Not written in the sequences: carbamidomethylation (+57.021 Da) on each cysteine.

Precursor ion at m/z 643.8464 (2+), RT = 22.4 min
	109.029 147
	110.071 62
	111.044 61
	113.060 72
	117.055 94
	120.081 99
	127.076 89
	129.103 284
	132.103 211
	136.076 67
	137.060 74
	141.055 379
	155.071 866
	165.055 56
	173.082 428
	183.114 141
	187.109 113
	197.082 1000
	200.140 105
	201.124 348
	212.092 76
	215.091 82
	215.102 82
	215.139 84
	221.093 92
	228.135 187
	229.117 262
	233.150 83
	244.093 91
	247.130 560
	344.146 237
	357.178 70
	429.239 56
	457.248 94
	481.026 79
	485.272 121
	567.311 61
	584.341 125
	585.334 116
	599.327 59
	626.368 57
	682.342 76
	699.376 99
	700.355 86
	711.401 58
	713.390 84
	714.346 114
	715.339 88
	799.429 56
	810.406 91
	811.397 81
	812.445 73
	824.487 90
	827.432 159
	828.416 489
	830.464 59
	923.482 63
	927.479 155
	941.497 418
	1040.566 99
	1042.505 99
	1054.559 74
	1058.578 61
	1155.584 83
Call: IDDLKDQIVDL
Confidence in the match: 99%
Elemental formula: C56H95N13O21
Monoisotopic mass: 1285.6765 Da
Precursor mass error: +1.3 ppm
Explained intensity: 36%
Cleavages seen: 9 of 10
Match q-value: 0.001
Source protein: Keratin, type I cytoskeletal 9 (KRT9, P35527)
Location: 208-218
Organism: Homo sapiens
Measured neutral mass: 1285.678 Da
Peak labels: {"247.130": "y2", "828.416": "b7", "941.497": "b8", "201.124": "a2", "229.117": "b2", "344.146": "b3", "132.103": "y1", "485.272": "int. LKDQ", "585.334": "b5", "1040.566": "b9", "810.406": "b7-H2O", "700.355": "b6", "1155.584": "b10", "811.397": "b7-NH3", "682.342": "b6-H2O", "812.445": "y7-H2O", "357.178": "int. DQI", "923.482": "b8-H2O", "567.311": "b5-H2O", "1058.578": "y9", "830.464": "y7"}

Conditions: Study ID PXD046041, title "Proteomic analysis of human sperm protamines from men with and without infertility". This one is from Homo sapiens. Proteins were cut into peptides with chymotrypsin. Instrument = Orbitrap Fusion Lumos.